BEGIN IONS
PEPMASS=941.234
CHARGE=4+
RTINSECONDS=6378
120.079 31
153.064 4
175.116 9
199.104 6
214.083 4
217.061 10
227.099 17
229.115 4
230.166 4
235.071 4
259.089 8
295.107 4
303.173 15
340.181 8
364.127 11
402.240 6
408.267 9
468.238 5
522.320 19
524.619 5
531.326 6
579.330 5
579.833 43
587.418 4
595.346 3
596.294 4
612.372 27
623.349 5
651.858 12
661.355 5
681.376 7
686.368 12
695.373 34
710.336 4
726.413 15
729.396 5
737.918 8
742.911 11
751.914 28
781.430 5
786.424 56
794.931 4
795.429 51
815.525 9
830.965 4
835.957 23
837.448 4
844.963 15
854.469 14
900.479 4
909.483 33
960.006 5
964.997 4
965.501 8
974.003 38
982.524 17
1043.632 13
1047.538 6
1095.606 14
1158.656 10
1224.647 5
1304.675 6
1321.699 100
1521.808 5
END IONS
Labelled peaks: F immonium = 120.079 | y1 = 175.116 | internal PE-CO = 199.104 | internal M(+15.99)S-H2O = 217.061 | internal PE = 227.099 | internal LD = 229.115 | tag ion = 230.166 | internal M(+15.99)S = 235.071 | internal EE = 259.089 | internal FM(+15.99) = 295.107 | y2 = 303.173 | internal LPE = 340.181 | y3 = 402.240 | b3++ = 408.267 | internal PELQ = 468.238 | b5++ = 522.320 | b6++ = 579.833 | b1 = 587.418 | y5-NH3 = 595.346 | internal PELQQ = 596.294 | y5 = 612.372 | b7++ = 623.349 | b8++ = 651.858 | y11++ = 661.355 | b9-H2O++ = 686.368 | b9++ = 695.373 | internal PELQQN = 710.336 | y6 = 726.413 | b10-H2O++ = 742.911 | b10++ = 751.914 | b11-H2O++ = 786.424 | b11++ = 795.429 | b3 = 815.525 | b12-H2O++ = 835.957 | y7-NH3 = 837.448 | b12++ = 844.963 | y7 = 854.469 | b13-H2O++ = 900.479 | b13++ = 909.483 | b14-H2O++ = 964.997 | y8-NH3 = 965.501 | b14++ = 974.003 | y8 = 982.524 | b5 = 1043.632 | b15++ = 1047.538 | y9 = 1095.606 | b6 = 1158.656 | y10 = 1224.647 | y11-NH3 = 1304.675 | y11 = 1321.699 | y13 = 1521.808
What it could be:
1. (+229.16)-K(+229.16)LDLDN(+0.98)SGSLSVEEFM(+15.99)SLPELQQNPLVQR (firm)
Monoisotopic mass: 3760.9599 Da; Explained intensity: 92%; Cleavages seen: 24 of 28; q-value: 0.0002; Protein's organism: Mus musculus; Precursor neutral mass: 3760.907 Da

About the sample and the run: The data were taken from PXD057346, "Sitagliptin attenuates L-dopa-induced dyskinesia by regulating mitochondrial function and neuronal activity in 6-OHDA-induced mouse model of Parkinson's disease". The sample was taken from Mus musculus. Recorded for this sample: run type: fraction series; material: striatum; mixed conditions: vehicle + L-dopa and sitagliptin + L-dopa; fraction: fraction 05. Proteins were proteolysed with trypsin. Mass spectrometer: Orbitrap Exploris 240. Fragmentation method: HCD.